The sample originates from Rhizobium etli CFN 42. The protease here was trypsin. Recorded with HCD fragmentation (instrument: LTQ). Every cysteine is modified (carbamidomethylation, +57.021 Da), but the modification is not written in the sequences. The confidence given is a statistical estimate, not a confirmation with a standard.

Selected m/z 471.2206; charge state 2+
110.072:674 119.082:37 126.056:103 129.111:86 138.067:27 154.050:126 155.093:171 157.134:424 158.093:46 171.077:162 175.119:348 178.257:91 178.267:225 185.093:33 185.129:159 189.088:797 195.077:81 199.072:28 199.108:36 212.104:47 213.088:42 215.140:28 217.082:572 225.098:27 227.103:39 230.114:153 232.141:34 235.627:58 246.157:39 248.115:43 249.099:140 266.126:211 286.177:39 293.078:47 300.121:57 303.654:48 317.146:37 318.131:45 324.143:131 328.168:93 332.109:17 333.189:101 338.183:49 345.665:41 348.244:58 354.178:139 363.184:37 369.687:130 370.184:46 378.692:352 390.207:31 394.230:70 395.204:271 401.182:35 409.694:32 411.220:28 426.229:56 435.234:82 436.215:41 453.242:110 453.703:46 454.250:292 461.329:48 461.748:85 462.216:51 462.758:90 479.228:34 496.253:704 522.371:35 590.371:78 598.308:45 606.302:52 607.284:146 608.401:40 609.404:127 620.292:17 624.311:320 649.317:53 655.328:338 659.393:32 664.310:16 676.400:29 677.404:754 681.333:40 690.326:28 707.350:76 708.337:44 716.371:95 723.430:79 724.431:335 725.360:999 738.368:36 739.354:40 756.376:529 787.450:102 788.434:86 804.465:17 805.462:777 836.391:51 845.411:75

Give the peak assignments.
158.093 y(1)-NH3+
175.119 y(1)+
189.088 a(2)+
199.072 b(2)-H2O+
217.082 b(2)+
300.121 b(3)-H2O+
303.654 y(5)-H2O++
318.131 b(3)+
338.183 y(2)+
354.178 y(6)-H2O++
363.184 y(6)++
395.204 y(3)+
462.216 p-H2O++
479.228 y(4)-NH3+
496.253 y(4)+
606.302 y(5)-H2O+
607.284 y(5)-NH3+
624.311 y(5)+
707.350 y(6)-H2O+
708.337 y(6)-NH3+
725.360 y(6)+
836.391 y(7)-H2O+

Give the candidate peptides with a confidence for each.
- SETQTGYR, 99%

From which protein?
Thermolabile glutaminase (glsA, O87405), residues 159 to 166.